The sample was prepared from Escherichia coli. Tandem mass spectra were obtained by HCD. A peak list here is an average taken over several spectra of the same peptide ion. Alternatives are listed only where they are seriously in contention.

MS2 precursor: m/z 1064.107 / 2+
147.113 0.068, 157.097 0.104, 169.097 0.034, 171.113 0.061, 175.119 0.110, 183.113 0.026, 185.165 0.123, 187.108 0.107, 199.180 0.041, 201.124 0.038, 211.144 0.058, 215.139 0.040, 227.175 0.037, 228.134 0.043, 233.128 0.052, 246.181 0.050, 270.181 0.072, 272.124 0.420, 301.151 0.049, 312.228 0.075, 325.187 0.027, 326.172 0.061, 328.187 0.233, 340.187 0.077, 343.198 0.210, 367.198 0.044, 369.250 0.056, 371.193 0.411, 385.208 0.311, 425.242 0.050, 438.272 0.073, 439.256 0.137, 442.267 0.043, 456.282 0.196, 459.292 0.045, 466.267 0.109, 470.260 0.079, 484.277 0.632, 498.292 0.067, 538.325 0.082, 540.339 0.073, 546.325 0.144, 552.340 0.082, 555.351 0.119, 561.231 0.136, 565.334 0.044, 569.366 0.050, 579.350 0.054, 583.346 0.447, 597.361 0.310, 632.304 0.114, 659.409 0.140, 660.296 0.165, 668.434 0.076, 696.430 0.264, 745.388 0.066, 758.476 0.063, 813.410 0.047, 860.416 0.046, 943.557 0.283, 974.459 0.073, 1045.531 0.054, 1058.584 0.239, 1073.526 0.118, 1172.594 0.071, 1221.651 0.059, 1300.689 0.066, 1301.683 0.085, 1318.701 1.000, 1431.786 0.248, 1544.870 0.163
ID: GVDVLVIIPYN(+0.98)GQVLSNVVK 99%
PTMs: deamidation on N11
Chemical formula: C98H163N23O29
Theoretical neutral mass: 2126.1987 Da
Share of listed intensity explained: 70%
Taxon: Escherichia coli
Stretches of unproven order: G1-V2, G12-Q13, N17-V18
Peak labels:
y(1) 147.113
b(2) 157.097
internal LS-H2O 183.113
internal II-CO 199.180
internal LS 201.124
internal IP 211.144
internal II 227.175
internal QV 228.134
y(2) 246.181
b(3) 272.124
internal SNV 301.151
internal VLV 312.228
internal DVL 328.187
a(4) 343.198
b(4) 371.193
y(4)-NH3 442.267
a(5) 456.282
y(4) 459.292
b(5)-H2O 466.267
b(5) 484.277
y(5) 546.325
a(6) 555.351
internal PYN(+0.98)GQ 561.231
b(6)-H2O 565.334
b(6) 583.346
y(6) 659.409
internal PYN(+0.98)GQV 660.296
a(7) 668.434
b(7) 696.430
y(7) 758.476
y(9) 943.557
y(10) 1058.584
y(11) 1221.651
y(12)-H2O 1300.689
y(12)-NH3 1301.683
y(12) 1318.701
y(13) 1431.786
y(14) 1544.870